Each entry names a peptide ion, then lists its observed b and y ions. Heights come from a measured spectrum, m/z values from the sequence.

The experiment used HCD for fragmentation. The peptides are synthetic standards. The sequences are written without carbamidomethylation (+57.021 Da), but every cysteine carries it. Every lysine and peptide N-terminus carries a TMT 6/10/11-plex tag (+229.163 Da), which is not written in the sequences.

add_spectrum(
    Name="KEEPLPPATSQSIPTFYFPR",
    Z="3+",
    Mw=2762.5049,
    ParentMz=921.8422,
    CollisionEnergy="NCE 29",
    peak_list=[(272.1717,3,"y2"),(423.2603,9,"b3++"),(464.2398,3,"y7++"),(471.7867,3,"b4++"),(528.3287,38,"b5++"),(576.8551,14,"b6++"),(660.9000,10,"b8++"),(711.4238,10,"b9++"),(754.9399,4,"b10++"),(818.9692,10,"b11++"),(830.4196,1,"y6"),(854.9383,100,"y15++"),(862.4852,23,"b12++"),(919.0272,13,"b13++"),(927.4723,38,"y7"),(1040.5564,1,"y8"),(1055.6501,46,"b5"),(1127.5884,9,"y9"),(1255.6470,3,"y10"),(1342.6790,6,"y11"),(1443.7267,3,"y12"),(1514.7638,1,"y13"),(1611.8165,9,"y14"),(1708.8694,9,"y15")]
)

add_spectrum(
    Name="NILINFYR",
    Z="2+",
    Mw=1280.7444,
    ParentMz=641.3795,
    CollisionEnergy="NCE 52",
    peak_list=[(175.1190,53,"y1"),(338.1823,9,"y2"),(344.2131,100,"b1"),(457.2972,92,"b2"),(485.2507,5,"y3"),(570.3813,61,"b3"),(599.2936,4,"y4"),(683.4653,13,"b4"),(712.3777,2,"y5"),(797.5082,6,"b5"),(825.4617,2,"y6"),(938.5458,1,"y7")]
)

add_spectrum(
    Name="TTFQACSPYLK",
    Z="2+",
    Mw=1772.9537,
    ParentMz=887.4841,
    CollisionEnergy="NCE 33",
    peak_list=[(331.2179,48,"b1"),(376.2757,100,"y1"),(432.2656,44,"b2"),(489.3598,35,"y2"),(579.3340,36,"b3"),(652.4232,8,"y3"),(707.3926,62,"b4"),(749.4759,90,"y4"),(778.4297,39,"b5"),(836.5079,42,"y5"),(938.4603,32,"b6"),(996.5386,30,"y6"),(1025.4923,37,"b7"),(1067.5757,32,"y7"),(1195.6343,13,"y8"),(1285.6084,12,"b9"),(1342.7026,10,"y9"),(1398.6925,9,"b10"),(1443.7504,9,"y10")]
)

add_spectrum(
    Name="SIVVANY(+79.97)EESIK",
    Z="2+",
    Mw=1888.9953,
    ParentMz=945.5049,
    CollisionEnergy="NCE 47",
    peak_list=[(317.2022,100,"b1"),(376.2757,37,"y1"),(430.2863,80,"b2"),(489.3598,10,"y2"),(529.3547,56,"b3"),(576.3918,9,"y3"),(628.4232,20,"b4"),(699.4603,9,"b5"),(705.4344,5,"y4"),(813.5032,4,"b6"),(834.4770,1,"y5")]
)

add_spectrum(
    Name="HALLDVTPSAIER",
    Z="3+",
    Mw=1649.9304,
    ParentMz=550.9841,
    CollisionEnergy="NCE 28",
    peak_list=[(175.1190,3,"y1"),(219.6367,2,"b2++"),(276.1788,8,"b3++"),(332.7208,7,"b4++"),(336.6874,40,"y6++"),(367.2291,3,"b1"),(387.2112,10,"y7++"),(390.2343,100,"b5++"),(417.2456,2,"y3"),(438.2662,11,"b2"),(439.7685,15,"b6++"),(488.2827,4,"y4"),(490.2923,17,"b7++"),(551.3503,19,"b3"),(575.3148,9,"y5"),(664.4344,7,"b4"),(672.3675,68,"y6"),(773.4152,15,"y7"),(779.4613,22,"b5"),(872.4836,3,"y8"),(878.5297,6,"b6"),(979.5774,4,"b7"),(987.5106,5,"y9")]
)

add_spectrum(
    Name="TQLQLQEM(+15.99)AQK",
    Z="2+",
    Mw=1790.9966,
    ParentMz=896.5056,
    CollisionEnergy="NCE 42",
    peak_list=[(331.2179,69,"b1"),(376.2757,56,"y1"),(459.2765,100,"b2"),(504.3343,25,"y2"),(572.3605,53,"b3"),(575.3714,26,"y3"),(700.4191,69,"b4"),(722.4068,1,"y4"),(813.5032,23,"b5"),(941.5618,17,"b6"),(1070.6044,10,"b7")]
)

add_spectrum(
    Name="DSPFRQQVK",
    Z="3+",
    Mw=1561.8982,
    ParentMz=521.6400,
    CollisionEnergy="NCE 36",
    peak_list=[(345.1971,39,"b1"),(366.2343,11,"y4++"),(376.2757,58,"y1"),(416.7294,25,"b5++"),(432.2292,42,"b2"),(475.3441,36,"y2"),(480.7587,3,"b6++"),(529.2819,3,"b3"),(544.7880,11,"b7++"),(566.3455,17,"y7++"),(594.3221,8,"b8++"),(603.4027,17,"y3"),(609.8615,100,"y8++"),(676.3503,25,"b4"),(731.4613,22,"y4")]
)

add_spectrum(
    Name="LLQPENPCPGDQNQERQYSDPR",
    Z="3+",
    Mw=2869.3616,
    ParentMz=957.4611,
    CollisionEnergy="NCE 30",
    peak_list=[(175.1190,5,"y1"),(272.1717,100,"y2"),(343.2543,5,"b1"),(456.3383,5,"b2"),(584.3969,14,"b3"),(710.8318,2,"y11++"),(810.4922,3,"b5"),(924.5352,5,"b6"),(1143.9933,3,"y19++"),(1181.6187,2,"b8"),(1264.5646,2,"y21++"),(1292.5978,3,"y10"),(1300.1058,65,"b20++"),(1450.7197,3,"b11")]
)

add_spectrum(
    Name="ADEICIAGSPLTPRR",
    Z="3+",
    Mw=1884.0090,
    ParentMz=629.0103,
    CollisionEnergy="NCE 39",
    peak_list=[(175.1190,50,"y1"),(214.6400,7,"y3++"),(265.1639,4,"y4++"),(301.2073,7,"b1"),(321.7059,2,"y5++"),(331.2201,1,"y2"),(370.2323,41,"y6++"),(413.7483,11,"y7++"),(416.2343,32,"b2"),(428.2728,13,"y3"),(442.2591,9,"y8++"),(477.7776,12,"y9++"),(529.3205,7,"y4"),(534.3196,5,"y10++"),(545.2769,100,"b3"),(614.3350,17,"y11++"),(642.4045,6,"y5"),(658.3609,96,"b4"),(670.8770,5,"y12++"),(735.3983,8,"y13++"),(739.4573,22,"y6"),(792.9117,3,"y14++"),(818.3916,72,"b5"),(826.4894,4,"y7"),(855.9559,5,"b14++"),(883.5108,14,"y8"),(931.4756,12,"b6"),(954.5479,11,"y9"),(1002.5128,5,"b7"),(1059.5342,6,"b8"),(1067.6320,2,"y10"),(1146.5663,3,"b9")]
)

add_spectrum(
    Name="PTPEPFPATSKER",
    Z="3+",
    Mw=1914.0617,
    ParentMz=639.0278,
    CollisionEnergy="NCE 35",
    peak_list=[(175.1190,36,"y1"),(374.7294,1,"y4++"),(425.2532,2,"y5++"),(428.2707,34,"b2"),(509.2982,48,"y7++"),(582.8323,5,"y8++"),(631.3588,70,"y9++"),(654.3660,100,"b4"),(695.8801,2,"y10++"),(744.4064,48,"y11++"),(748.4515,6,"y4"),(751.4188,2,"b5"),(794.9302,6,"y12++"),(806.4610,2,"b11++"),(849.4991,12,"y5"),(870.9822,32,"b12++"),(898.4872,24,"b6"),(920.5363,9,"y6"),(1017.5891,56,"y7"),(1066.5770,1,"b8"),(1164.6575,5,"y8"),(1261.7102,24,"y9"),(1390.7528,2,"y10"),(1487.8055,9,"y11"),(1588.8533,4,"y12")]
)

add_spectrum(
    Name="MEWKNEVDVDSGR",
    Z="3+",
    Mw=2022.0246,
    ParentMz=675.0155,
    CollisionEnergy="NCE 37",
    peak_list=[(175.1190,21,"y1"),(232.1404,3,"y2"),(319.1725,100,"y3"),(361.2107,11,"b1"),(434.1994,5,"y4"),(490.2533,21,"b2"),(517.2989,10,"b4++"),(533.2678,39,"y5"),(574.3204,8,"b5++"),(638.8417,26,"b6++"),(648.2947,9,"y6"),(674.3569,15,"y10++"),(676.3326,6,"b3"),(688.3759,9,"b7++"),(745.8893,58,"b8++"),(747.3632,9,"y7"),(767.3966,11,"y11++"),(795.4235,4,"b9++"),(831.9179,8,"y12++"),(852.9370,40,"b10++"),(876.4058,5,"y8"),(896.4530,2,"b11++"),(924.9637,11,"b12++"),(990.4487,8,"y9"),(1347.7065,1,"y10")]
)